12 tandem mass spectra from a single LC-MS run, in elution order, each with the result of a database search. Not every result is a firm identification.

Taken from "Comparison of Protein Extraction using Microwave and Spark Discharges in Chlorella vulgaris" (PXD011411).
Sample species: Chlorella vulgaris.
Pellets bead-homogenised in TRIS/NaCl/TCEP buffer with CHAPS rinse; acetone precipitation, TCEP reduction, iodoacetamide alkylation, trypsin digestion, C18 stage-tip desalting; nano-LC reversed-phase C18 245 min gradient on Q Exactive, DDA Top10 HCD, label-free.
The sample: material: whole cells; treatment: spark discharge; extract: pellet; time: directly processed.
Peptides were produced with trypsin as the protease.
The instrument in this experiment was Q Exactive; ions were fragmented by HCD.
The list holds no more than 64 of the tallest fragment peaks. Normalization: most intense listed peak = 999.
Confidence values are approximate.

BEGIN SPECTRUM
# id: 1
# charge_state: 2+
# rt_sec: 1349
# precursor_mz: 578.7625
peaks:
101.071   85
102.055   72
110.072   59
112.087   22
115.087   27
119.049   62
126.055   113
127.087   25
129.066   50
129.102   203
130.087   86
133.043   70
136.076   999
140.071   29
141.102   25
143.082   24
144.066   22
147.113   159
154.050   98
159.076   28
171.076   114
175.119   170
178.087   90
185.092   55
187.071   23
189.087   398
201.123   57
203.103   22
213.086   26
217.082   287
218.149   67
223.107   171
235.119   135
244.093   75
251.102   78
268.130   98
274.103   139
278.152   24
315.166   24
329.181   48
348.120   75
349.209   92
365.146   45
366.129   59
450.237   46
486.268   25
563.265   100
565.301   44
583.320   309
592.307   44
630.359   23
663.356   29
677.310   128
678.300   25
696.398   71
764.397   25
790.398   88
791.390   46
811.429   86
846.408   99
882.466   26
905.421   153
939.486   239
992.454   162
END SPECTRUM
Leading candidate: YSDLNSEEAK via the M+1 peak
ID confidence: confident
Next best: none
Formula: C48H74N12O21 | Calculated monoisotopic mass: 1154.5091 Da | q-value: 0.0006 | Protein: AMP-dependent synthetase/ligase domain-containing protein (D9Q98_007010, A0A9D4YUR7) | Stretches of unproven order: S6-E8
Peaks accounted for:
102.06  Imm-E
129.10  y1-18
130.09  y1-17
136.08  Imm-Y
147.11  y1
201.12  y2-17
218.15  y2
223.11  a2
251.10  b2
315.17  int LNS
329.18  y3-18
348.12  b3-18
366.13  b3
563.27  y5
677.31  y6
790.40  y7
905.42  y8
992.45  y9

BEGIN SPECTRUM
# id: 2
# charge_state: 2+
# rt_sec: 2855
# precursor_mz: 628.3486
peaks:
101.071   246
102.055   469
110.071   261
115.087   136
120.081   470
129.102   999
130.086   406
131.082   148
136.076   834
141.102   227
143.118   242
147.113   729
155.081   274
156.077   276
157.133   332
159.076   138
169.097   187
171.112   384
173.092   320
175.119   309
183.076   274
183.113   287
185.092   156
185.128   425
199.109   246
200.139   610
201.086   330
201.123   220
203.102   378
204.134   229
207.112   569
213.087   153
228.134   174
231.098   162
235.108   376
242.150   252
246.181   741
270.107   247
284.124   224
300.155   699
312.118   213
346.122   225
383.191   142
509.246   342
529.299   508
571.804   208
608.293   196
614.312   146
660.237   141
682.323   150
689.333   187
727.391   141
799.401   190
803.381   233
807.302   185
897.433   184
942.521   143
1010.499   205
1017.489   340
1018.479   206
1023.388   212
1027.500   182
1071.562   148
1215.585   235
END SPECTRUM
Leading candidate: IAEGDKLPADVK
ID confidence: confident
Next best: none
Formula: C55H94N14O19 | Calculated monoisotopic mass: 1254.6820 Da | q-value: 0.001 | Protein: Glutaredoxin-dependent peroxiredoxin (D9Q98_003322, A0A9D4TSN2) | Cleavage: one end was not made by the enzyme | Stretches of unproven order: G4-K6, P8-D10
Peaks accounted for:
102.06  Imm-E
129.10  y1-18
130.09  y1-17
147.11  y1
157.13  a2
185.13  b2
246.18  y2
284.12  int PAD
383.19  int PADV
529.30  y5
571.80  y11^2
614.31  b6
727.39  b7
942.52  y9
1010.50  b10
1071.56  y10

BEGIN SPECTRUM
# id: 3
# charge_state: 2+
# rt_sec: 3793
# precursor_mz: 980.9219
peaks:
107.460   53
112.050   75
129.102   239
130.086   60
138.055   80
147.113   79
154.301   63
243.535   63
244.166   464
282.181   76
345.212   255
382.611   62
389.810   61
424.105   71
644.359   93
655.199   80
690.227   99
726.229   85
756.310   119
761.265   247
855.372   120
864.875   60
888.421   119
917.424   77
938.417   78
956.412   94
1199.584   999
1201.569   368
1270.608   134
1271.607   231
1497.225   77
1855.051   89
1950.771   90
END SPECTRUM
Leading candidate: SDDGGSGNAPDVEDAEVTPK via the M+1 peak
ID confidence: probable
Next best: none
Formula: C78H122N22O37 | Calculated monoisotopic mass: 1958.8341 Da | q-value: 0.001 | Protein: AAA+ ATPase domain-containing protein (D9Q98_006181, A0A9D4Z0M4) | Stretches of unproven order: S1-N8, P10-V12, E13-D14, A15-V17
Peaks accounted for:
129.10  y1-18
130.09  y1-17
147.11  y1
244.17  y2
345.21  y3
644.36  y6
690.23  b8
761.27  b9
888.42  y8
1199.58  y11
1270.61  y12
1271.61  y12 M+1

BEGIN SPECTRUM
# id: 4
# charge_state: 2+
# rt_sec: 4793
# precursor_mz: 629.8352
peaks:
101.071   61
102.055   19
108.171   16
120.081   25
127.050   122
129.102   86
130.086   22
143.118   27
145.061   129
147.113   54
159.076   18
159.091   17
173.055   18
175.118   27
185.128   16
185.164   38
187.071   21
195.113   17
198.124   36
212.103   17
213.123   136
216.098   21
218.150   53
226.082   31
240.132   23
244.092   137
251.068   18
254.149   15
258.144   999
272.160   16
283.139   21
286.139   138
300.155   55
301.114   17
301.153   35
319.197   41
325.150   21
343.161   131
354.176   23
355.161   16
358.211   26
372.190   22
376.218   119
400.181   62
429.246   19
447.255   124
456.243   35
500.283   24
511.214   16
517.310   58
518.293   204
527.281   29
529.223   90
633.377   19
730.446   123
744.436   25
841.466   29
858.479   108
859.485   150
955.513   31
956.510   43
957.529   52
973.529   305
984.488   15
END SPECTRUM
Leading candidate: [Carbamidomethyl]-DINEVIAAGTAK
ID confidence: likely
Next best: D[Carbamidomethyl]INEVIAAGTAK [unlikely]
Protein: 60S acidic ribosomal protein P2 (D9Q98_003054, A0A9D4TUK1)
Peaks accounted for, assuming the first:
102.06  Imm-E
129.10  y1-18
130.09  y1-17
145.06  a1
147.11  y1
159.08  int GT
173.06  b1
185.13  int IA
216.10  int NE-28
218.15  y2
226.08  int NE-18
244.09  int NE
258.14  a2
286.14  b2
319.20  y3
325.15  int NEV-18
343.16  int NEV
358.21  y4-18
372.19  a3
376.22  y4
400.18  b3
429.25  y5-18
447.26  y5
456.24  int INEV
500.28  y6-18
511.21  b4-18
518.29  y6
529.22  b4
730.45  y8
859.49  y9
955.51  y10-18
956.51  y10-17
973.53  y10

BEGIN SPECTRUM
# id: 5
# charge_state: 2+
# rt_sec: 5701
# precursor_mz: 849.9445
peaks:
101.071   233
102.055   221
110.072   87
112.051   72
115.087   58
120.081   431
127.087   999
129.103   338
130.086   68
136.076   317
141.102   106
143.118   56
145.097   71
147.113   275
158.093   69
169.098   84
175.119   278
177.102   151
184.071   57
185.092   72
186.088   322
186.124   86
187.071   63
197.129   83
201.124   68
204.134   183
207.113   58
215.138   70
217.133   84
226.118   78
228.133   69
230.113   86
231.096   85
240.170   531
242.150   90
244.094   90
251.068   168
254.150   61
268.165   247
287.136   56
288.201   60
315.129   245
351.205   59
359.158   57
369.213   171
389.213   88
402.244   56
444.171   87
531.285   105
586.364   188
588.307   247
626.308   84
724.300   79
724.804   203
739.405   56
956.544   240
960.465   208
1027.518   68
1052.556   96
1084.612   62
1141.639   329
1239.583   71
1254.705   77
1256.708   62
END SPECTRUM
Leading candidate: NAEELGQGEAIALNLR via the M+1 peak
ID confidence: confident
Next best: none
Formula: C71H120N22O26 | Calculated monoisotopic mass: 1696.8744 Da | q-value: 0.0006 | Protein: acetyl-CoA carboxytransferase (D9Q98_004387, A0A9D4YXV7) | Stretches of unproven order: N1-A2, G8-I11, A12-L13
Peaks accounted for:
101.07  Imm-Q
102.06  Imm-E
158.09  a2
175.12  y1
186.09  b2
287.14  a3
288.20  y2
315.13  b3
402.24  y3
444.17  b4
586.36  y5
956.54  y9
1084.61  y10
1141.64  y11
1254.71  y12

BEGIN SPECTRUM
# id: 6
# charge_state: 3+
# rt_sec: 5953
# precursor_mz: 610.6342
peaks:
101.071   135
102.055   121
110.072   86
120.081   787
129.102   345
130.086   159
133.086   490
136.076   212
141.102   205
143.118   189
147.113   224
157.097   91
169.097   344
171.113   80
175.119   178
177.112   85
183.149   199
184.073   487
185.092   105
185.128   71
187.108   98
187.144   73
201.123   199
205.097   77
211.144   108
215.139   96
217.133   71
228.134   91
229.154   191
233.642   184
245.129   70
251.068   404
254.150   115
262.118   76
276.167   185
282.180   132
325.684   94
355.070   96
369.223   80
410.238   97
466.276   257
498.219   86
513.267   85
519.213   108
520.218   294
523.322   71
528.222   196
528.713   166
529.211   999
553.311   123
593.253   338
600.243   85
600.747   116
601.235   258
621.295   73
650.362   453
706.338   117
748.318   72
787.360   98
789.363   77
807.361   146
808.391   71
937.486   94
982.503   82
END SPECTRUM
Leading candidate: VSSDDPFVGFGAPSPPPR via the M+1 peak
ID confidence: confident
Next best: none
Formula: C83H121N21O26 | Calculated monoisotopic mass: 1827.8792 Da | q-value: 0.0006 | Protein: ENTH domain-containing protein (D9Q98_003777, A0A9D4TQS4) | Stretches of unproven order: V1-S2, S3-F7, G9-A12
Peaks accounted for:
120.08  Imm-F
169.10  b2-18
175.12  y1
187.11  b2
233.64  y4^2
262.12  int GFG
325.68  y6^2
369.22  y3
466.28  y4
553.31  y5
650.36  y6
748.32  b7
982.50  y10

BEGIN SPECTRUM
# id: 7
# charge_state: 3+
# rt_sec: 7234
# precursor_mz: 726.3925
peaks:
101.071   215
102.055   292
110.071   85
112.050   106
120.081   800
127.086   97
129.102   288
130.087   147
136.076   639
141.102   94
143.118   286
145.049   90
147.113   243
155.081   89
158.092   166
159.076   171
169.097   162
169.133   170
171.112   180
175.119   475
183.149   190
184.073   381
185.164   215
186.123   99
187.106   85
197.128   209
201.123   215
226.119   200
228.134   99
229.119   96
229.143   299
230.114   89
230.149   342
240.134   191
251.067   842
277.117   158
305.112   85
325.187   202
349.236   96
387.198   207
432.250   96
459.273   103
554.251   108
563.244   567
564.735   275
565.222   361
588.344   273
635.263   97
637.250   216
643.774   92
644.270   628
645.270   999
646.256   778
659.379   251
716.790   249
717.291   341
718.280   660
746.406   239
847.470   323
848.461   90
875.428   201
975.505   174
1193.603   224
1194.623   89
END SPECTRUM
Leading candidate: LSSPLM[Oxidation]AASIATGLTSAGVSVAR via the M+1 peak
ID confidence: probable
Next best: none
Formula: C92H162N26O32S | Calculated monoisotopic mass: 2175.1569 Da | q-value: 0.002 | Protein: phosphoglucomutase (alpha-D-glucose-1,6-bisphosphate-dependent) (D9Q98_009307, A0A9D4TP76) | Stretches of unproven order: L1-S2, S3-L14, G18-V19, S20-A22
Peaks accounted for:
158.09  y1-17
175.12  y1
201.12  b2
432.25  y4
588.34  y6
659.38  y7
746.41  y8
847.47  y9

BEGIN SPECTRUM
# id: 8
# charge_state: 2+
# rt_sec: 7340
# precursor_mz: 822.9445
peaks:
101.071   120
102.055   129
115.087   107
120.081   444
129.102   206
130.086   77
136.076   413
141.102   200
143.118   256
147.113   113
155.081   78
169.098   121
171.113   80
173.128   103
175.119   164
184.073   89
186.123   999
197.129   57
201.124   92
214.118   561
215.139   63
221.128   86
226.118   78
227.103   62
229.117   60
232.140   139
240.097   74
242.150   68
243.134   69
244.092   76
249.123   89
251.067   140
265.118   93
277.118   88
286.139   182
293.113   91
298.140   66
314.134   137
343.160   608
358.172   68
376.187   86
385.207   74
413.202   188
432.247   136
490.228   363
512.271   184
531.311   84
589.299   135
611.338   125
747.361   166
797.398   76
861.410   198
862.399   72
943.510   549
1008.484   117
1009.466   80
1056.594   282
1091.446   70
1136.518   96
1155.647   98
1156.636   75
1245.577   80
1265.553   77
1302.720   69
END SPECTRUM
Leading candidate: [Carbamidomethyl]-GVEFVLPTDVVVADK
ID confidence: likely
Next best: none
Peaks accounted for:
102.06  Imm-E
120.08  Imm-F
129.10  y1-18
130.09  y1-17
143.12  int VA-28
147.11  y1
171.11  int VA
186.12  a2
201.12  int VE-28
214.12  b2
229.12  int VE
249.12  int EF-28
277.12  int EF
286.14  int VAD
314.13  int PTD
343.16  b3
376.19  int VEF
385.21  int VVAD
413.20  int PTDV
432.25  y4
490.23  b4
512.27  int PTDVV
531.31  y5
589.30  b5
611.34  int PTDVVV
943.51  y9
1056.59  y10
1155.65  y11
1302.72  y12

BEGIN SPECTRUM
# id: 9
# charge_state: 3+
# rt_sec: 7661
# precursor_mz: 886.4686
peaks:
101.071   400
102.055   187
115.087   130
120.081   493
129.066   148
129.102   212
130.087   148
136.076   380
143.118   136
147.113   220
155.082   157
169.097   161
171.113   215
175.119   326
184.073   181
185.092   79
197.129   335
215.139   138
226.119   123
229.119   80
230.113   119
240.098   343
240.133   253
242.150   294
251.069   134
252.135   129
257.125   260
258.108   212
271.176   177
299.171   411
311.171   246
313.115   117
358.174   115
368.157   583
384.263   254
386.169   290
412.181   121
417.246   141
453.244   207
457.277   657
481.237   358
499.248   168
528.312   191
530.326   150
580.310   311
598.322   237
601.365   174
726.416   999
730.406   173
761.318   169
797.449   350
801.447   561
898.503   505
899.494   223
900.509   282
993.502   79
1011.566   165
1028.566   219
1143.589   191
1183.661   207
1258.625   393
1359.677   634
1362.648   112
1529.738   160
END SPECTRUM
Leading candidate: EQQLVEFETQQLTALTAPTAPAAAK via the M+1 peak
ID confidence: confident
Next best: none
Formula: C117H190N30O40 | Calculated monoisotopic mass: 2655.3756 Da | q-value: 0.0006 | Protein: Mitochondrial import receptor subunit TOM22 (D9Q98_002479, A0A9D4TTL4) | Stretches of unproven order: E1-Q2, E6-L12, T13-A14, P18-T19, P21-A24
Peaks accounted for:
101.07  Imm-Q
102.06  a1
120.08  Imm-F
129.10  y1-18
130.09  y1-17
147.11  y1
169.10  int AP
197.13  int LT-18
215.14  int LT
229.12  int VE
230.11  a2
240.10  b2-18
240.13  int APA
242.15  int QL
257.13  int QQ
258.11  b2
271.18  y3-18
311.17  int APAA
358.17  a3
368.16  b3-18
386.17  b3
457.28  y5
481.24  b4-18
499.25  b4
528.31  y6
580.31  b5-18
598.32  b5
726.42  y8
797.45  y9
898.50  y10
1011.57  y11
1183.66  y13

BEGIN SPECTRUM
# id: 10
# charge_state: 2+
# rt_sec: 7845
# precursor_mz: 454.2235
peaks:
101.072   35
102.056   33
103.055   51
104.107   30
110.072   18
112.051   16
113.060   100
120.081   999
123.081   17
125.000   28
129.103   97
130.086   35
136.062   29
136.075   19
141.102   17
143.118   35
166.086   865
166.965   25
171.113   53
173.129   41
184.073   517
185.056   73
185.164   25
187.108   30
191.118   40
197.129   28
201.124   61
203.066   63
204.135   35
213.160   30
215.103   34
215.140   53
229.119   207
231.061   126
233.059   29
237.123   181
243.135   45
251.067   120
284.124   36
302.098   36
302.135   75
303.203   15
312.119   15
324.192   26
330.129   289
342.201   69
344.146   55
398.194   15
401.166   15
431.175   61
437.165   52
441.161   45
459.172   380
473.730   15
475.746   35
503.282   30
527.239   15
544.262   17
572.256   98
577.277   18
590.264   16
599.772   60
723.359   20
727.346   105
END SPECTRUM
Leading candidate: DDVEIVAF
ID confidence: confident
Next best: none
Formula: C41H62N8O15 | Calculated monoisotopic mass: 906.4335 Da | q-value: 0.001 | Protein: Glyceraldehyde-3-phosphate dehydrogenase (D9Q98_008926, A0A9D4YTN3) | Cleavage: one end was not made by the enzyme | Stretches of unproven order: none
Peaks accounted for:
102.06  Imm-E
120.08  Imm-F
143.12  int VA-28
166.09  y1
171.11  int VA
185.16  int IV-28
187.11  int DV-28
201.12  int VE-28
203.07  a2
213.16  int IV
215.10  int DV
215.14  int EI-28
229.12  int VE
231.06  b2
237.12  y2
243.14  int EI
302.14  a3
312.12  b3-18
324.19  int VEI-18
330.13  b3
342.20  int VEI
344.15  int DVE
431.18  a4
441.16  b4-18
459.17  b4
544.26  a5
572.26  b5

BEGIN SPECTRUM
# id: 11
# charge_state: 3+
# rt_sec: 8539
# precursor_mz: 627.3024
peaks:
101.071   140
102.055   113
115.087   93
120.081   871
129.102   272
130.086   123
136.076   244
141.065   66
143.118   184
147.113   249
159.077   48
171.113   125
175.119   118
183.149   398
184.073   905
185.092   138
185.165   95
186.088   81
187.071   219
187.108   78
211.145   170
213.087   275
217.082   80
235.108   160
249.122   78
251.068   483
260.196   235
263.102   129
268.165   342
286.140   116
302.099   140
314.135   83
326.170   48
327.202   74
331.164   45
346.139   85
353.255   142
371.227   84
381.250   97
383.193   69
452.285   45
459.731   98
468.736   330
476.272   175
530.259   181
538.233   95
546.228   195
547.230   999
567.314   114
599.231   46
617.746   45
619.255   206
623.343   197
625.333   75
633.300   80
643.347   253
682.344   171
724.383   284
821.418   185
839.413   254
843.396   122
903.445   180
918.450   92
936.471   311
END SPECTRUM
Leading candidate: FDPLGLADDPDTFSELK
ID confidence: confident
Next best: none
Formula: C85H126N18O30 | Calculated monoisotopic mass: 1878.8887 Da | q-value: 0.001 | Cleavage: one end was not made by the enzyme | Stretches of unproven order: F1-D2, P3-G5, A7-D9, S14-E15
Peaks accounted for:
102.06  Imm-E
120.08  Imm-F
129.10  y1-18
130.09  y1-17
147.11  y1
235.11  a2
260.20  y2
263.10  b2
268.17  int PLG
302.10  int ADD
314.14  int PDT
326.17  int DPL
371.23  y3-18
381.25  int PLGL
383.19  int DPLG
452.29  int PLGLA
459.73  y8-18^2
468.74  y8^2
476.27  y4
530.26  b5
567.31  int PLGLAD
623.34  y5
625.33  b6-18
643.35  b6
724.38  y6
839.41  y7
918.45  y8-18
936.47  y8

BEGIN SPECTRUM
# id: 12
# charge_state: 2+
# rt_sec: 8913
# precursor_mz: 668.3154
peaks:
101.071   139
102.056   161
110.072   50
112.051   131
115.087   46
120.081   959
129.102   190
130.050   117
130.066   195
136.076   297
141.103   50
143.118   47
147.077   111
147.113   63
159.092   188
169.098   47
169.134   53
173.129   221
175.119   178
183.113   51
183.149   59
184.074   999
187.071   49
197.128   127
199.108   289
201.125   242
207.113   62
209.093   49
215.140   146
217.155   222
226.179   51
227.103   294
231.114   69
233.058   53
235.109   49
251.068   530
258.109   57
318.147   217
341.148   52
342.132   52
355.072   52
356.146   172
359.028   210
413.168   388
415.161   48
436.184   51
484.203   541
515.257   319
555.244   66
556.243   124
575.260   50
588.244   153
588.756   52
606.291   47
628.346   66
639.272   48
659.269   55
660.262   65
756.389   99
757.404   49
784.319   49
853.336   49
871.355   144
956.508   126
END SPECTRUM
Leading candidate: [Delta:H(2)C(2)]-EAEGAWNSFTVV
ID confidence: probable
Next best: none
Calculated monoisotopic mass: 1334.6143 Da | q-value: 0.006 | Protein: PsbP C-terminal domain-containing protein (D9Q98_003781, A0A9D4YXG9) | Stretches of unproven order: E1-A2, W6-N7, F9-T10
Peaks accounted for:
102.06  Imm-E
120.08  Imm-F
159.09  Imm-W
199.11  a2
209.09  b2-18
217.16  y2
227.10  b2
258.11  int AEG
356.15  b3
413.17  b4
484.20  b5
784.32  b7
853.34  b8-18
871.36  b8